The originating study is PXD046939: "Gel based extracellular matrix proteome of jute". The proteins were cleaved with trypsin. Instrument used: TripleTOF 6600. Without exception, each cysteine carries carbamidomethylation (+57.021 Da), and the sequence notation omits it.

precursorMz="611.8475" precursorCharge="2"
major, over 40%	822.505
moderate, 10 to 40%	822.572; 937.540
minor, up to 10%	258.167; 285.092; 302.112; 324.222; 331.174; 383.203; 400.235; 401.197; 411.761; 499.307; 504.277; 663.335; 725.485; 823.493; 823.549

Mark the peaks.
y4 at 400.235, y5 +V at 499.307, y7 +IL at 725.485, y8 +P at 822.505, y8^2 at 411.761, y9 +D at 937.540, b3 +VWD at 401.197, b7 at 823.493, y4-NH3 at 383.203, a2 at 258.167

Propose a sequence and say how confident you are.
VWDPILVPGAR
Certainty: confident, 99%
Could also be: none in contention

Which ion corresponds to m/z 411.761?
m/z 411.761 is identified as y8^2, representing the last 8 residues (PILVPGAR), charge 2+.

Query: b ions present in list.
b3 and b7.

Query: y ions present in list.
y4, y5, y7, y8 and y9.

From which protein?
Proline iminopeptidase (COLO4_12779, A0A1R3JZS0), residues 212 to 222.